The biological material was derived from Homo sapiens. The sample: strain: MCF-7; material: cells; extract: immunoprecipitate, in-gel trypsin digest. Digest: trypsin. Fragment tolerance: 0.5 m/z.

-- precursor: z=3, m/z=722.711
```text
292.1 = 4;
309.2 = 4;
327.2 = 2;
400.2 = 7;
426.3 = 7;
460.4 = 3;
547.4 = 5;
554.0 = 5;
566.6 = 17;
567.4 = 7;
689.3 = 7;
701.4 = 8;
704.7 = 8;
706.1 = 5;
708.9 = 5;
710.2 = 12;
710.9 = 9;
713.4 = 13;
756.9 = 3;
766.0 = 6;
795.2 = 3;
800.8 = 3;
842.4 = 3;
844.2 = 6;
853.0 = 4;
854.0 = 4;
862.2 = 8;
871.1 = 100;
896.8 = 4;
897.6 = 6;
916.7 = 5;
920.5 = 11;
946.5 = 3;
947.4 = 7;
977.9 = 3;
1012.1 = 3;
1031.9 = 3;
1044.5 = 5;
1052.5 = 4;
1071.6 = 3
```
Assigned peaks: 309.2 = b3-H2O; 327.2 = b3; 426.3 = b4; 460.4 = y4; 689.3 = y7; 766.0 = y15++; 854.0 = b17++; 862.2 = y17-H2O++; 871.1 = y17++; 920.5 = y18++ or a9; 1071.6 = y11
Potential peptides:
- NPDVPLPSKFPGEVGTAGEVR - 90%
Monoisotopic mass: 2165.1117 Da
Matched intensity: 48%